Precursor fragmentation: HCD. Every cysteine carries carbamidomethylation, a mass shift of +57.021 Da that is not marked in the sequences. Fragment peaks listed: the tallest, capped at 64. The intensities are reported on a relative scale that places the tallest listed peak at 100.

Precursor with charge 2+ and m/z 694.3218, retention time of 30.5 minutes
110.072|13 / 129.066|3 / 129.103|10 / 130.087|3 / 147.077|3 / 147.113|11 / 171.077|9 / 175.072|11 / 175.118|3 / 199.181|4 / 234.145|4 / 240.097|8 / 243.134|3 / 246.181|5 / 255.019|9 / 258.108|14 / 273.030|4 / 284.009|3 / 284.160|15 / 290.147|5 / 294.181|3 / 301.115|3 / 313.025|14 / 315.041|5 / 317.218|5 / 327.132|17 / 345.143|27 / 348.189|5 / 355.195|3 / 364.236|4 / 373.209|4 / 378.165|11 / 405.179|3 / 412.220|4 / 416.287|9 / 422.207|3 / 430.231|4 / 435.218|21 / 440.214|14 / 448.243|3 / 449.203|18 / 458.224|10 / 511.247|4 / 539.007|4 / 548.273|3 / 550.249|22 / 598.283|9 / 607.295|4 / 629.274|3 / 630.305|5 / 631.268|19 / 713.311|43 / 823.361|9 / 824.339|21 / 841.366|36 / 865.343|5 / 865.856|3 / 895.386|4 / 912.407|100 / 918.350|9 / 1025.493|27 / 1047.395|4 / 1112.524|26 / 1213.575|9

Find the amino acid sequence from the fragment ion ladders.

The uncharged mass of the precursor at m/z 694.3218 (2+) is 1386.629 Da.

Take water plus a proton (19.018) as the start and read the y series from the C-terminus:
y1 147.113: +128.095 = K
y2 234.145: +87.032 = S
y3 348.189: +114.044 = N
y4 435.218: +87.029 = S
y5 550.249: +115.031 = D
y6 713.311: +163.062 = Y
y7 841.366: +128.055 = Q
y8 912.407: +71.041 = A
y9 1025.493: +113.086 = L/I
y10 1112.524: +87.031 = S
y11 1213.575: +101.051 = T
From the final y ion to the full peptide (MH+): 174.06 = tentatively S + S

Combined: [174.06]TSLAQYDSNSK. These steps give only the mass of each gap. Mass does not tell L from I, so L stands for either.

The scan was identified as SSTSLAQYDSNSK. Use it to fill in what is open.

- SS: calculated 174.064, observed 174.06
Peptide mass: 1386.626 Da (calculated).

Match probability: 99%
Explained peaks:
  147.113 y1
  234.145 y2
  348.189 y3
  435.218 y4
  550.249 y5
  713.311 y6
  841.366 y7
  912.407 y8
  1025.493 y9
  1112.524 y10
  1213.575 y11
  607.295 y11 2+
  175.072 b2
  129.103 y1-H2O
  130.087 y1-NH3
  823.361 y7-H2O
  824.339 y7-NH3
  895.386 y8-NH3
  598.283 y11-H2O 2+
  258.108 b3-H2O
  345.143 b4-H2O
  458.224 b5-H2O
  147.077 a2
  373.209 int(TSLA)